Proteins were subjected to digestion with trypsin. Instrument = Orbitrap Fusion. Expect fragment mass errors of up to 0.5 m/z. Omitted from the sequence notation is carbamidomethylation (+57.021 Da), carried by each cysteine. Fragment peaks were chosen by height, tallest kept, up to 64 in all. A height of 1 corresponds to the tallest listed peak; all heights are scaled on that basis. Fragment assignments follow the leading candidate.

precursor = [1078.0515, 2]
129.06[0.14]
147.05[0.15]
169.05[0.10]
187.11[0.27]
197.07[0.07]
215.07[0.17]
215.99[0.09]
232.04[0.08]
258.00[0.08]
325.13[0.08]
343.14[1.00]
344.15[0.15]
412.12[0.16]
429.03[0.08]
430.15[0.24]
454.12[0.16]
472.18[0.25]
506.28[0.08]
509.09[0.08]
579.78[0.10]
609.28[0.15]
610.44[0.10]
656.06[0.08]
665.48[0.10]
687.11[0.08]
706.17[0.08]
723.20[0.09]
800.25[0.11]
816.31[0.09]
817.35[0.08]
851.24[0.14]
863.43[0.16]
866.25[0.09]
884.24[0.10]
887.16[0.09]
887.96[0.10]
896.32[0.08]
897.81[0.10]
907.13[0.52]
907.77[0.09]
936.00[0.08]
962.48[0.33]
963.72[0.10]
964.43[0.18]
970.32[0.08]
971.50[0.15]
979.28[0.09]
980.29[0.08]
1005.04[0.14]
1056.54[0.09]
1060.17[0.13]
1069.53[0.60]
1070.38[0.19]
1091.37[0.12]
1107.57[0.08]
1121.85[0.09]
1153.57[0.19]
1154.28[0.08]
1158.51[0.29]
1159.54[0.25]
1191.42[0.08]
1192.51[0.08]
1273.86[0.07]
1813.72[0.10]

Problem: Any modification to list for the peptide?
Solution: No reportable modification.

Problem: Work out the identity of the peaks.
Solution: y1-H2O (129.06) | y1 (147.05) | a2 (187.11) | b2-H2O (197.07) | b2 (215.07) | b3-H2O or y3-H2O (325.13) | y3 or b3 (343.14) | b4-H2O (412.12) | b4 (430.15) | y4-H2O (454.12) | y4 (472.18) | y10++ (579.78) | y5 (609.28) | y6-NH3 (706.17) | y6 (723.20) | y7 (851.24) | y15++ (863.43) | b8-H2O (866.25) | b8 (884.24) | y16++ or b16++ (907.13) | y8 (964.43) | b18++ (1005.04) | y10 (1158.51) | y10 13C (1159.54) | b11 (1191.42)

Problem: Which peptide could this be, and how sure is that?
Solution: TLQSYSGFIGHLQNHEPVK [99%]